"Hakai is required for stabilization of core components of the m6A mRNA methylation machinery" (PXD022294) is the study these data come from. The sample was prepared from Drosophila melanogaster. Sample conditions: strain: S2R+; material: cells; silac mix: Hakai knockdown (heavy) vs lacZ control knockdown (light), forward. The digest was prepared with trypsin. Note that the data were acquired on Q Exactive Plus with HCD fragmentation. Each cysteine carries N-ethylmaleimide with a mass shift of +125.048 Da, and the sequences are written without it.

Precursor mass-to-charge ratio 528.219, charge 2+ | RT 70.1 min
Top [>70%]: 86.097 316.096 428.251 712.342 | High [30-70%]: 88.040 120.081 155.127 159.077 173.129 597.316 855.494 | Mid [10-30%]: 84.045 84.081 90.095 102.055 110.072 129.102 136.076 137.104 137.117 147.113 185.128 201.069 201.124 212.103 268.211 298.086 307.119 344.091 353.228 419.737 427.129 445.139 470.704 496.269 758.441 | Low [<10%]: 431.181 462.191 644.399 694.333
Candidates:
#1 DCDTCIK(+8) (99%)
Modifications: a heavy SILAC label on K7; Monoisotopic mass: 1054.4191 Da; Explained intensity: 49%; Species: Drosophila melanogaster
Peak labels: immonium L/I at 86.097, a(1) at 88.040, y(1)-18 at 137.117, y(1) at 155.127, y(2) at 268.211, a(2) at 316.096, b(2) at 344.091, internal CDT-18 at 427.129, internal CDT at 445.139, y(6)-17^2 at 462.191, y(6)^2 at 470.704, y(3) at 496.269, y(4) at 597.316, y(5)-18 at 694.333, y(5) at 712.342